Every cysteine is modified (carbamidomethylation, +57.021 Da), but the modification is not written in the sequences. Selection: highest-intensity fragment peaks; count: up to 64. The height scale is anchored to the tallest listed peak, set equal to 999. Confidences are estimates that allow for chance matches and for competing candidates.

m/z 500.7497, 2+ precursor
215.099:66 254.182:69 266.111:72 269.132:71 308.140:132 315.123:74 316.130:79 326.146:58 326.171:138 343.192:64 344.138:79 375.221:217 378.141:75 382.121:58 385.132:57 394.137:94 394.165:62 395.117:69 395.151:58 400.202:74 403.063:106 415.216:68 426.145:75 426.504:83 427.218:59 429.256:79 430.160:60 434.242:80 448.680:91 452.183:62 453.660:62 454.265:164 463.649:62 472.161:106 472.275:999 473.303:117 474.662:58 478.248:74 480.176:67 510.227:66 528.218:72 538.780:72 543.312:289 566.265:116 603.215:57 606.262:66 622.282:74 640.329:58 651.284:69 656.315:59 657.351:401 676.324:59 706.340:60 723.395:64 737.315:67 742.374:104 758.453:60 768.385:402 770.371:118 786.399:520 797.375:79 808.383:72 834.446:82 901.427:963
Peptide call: VDENAPLDK
Posterior probability: 99%
Mods: none
Monoisotopic mass: 999.4873 Da
Precursor mass error: -2.4 ppm
Share of listed intensity explained: 52%
Cleavages seen: 6 of 8
Neutral mass: 999.485 Da
Residues whose order the peaks leave open: L7-K9
Fragment assignments: 375.221 is y3, 472.275 is y4, 543.312 is y5, 657.351 is y6, 786.399 is y7, 901.427 is y8, 215.099 is b2, 454.265 is y4-18, 640.329 is y6-17, 768.385 is y7-18, 326.171 is internal PLD

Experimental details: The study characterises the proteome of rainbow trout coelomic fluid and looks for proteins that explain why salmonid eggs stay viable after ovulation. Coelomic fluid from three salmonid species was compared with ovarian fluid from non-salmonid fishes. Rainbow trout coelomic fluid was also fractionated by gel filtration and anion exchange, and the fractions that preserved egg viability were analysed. Proteins were subjected to digestion with trypsin. For these measurements the instrument was timsTOF Pro.